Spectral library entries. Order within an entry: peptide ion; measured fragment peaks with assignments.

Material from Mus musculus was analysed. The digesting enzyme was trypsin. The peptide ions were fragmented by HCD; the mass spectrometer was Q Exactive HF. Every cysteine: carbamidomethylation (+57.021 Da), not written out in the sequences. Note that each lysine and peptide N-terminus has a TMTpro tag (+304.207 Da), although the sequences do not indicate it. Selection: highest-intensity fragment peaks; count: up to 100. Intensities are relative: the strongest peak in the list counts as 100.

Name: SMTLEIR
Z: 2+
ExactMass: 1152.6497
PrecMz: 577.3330
Mz: [1025.531,1023.525,998.540,997.534,996.532,993.521,992.522,981.517,979.511,978.510,976.497,975.499,955.511,954.513,949.496,924.496,921.483,906.473,903.459,866.462,849.451,838.466,762.419,737.419,721.218,719.409,709.426,703.469,693.393,642.432,632.430,631.377,624.335,606.325,596.340,580.310,557.345,556.341,548.373,530.330,523.287,522.358,519.347,513.305,505.276,495.292,488.304,479.298,475.223,470.292,459.135,457.211,451.320,422.773,417.246,413.769,413.267,406.263,400.220,399.772,392.247,388.288,382.209,374.236,364.252,359.118,344.181,339.203,328.169,325.118,323.225,321.721,311.208,305.214,302.117,289.668,288.203,271.177,270.193,270.156,253.166,248.194,243.134,233.181,233.096,230.171,229.155,228.171,215.139,209.060,197.129,187.144,187.072,179.170,175.119,159.077,158.093,157.109,156.113,120.081]
height: [2,1,27,20,18,32,17,7,4,3,6,6,2,2,2,3,3,2,2,21,2,4,4,17,1,5,4,2,2,2,4,3,25,11,4,4,3,2,2,3,9,2,3,2,2,3,2,4,4,4,2,2,6,3,3,6,2,3,2,3,15,3,3,2,3,3,5,2,2,2,14,2,2,10,1,2,100,13,3,6,2,2,5,4,1,10,2,1,7,1,3,3,2,1,68,1,18,4,13,2]
ion: [null,null,null,null,null,null,null,null,null,null,null,null,null,null,null,null,null,null,null,"b(5)",null,"a(5)","y(6)","b(4)",null,"b(4)-H2O","a(4)",null,null,null,null,"y(5)","b(3)","b(3)-H2O","a(3)",null,null,null,null,"y(4)","b(2)",null,null,"y(4)-NH3","b(2)-H2O","a(2)",null,null,"int. MTLE",null,null,null,null,null,"y(3)",null,null,null,"y(3)-NH3",null,"b(1)",null,null,null,"a(1)",null,"int. TLE",null,null,null,null,null,null,"cleaved tag",null,null,"y(2)","y(2)-NH3","y(2)-H2O",null,null,null,"int. LE",null,"int. MT",null,null,null,"int. TL",null,"int. TL-H2O","int. TL-CO",null,null,"y(1)",null,"y(1)-NH3","y(1)-H2O",null,null]
Probability: 99%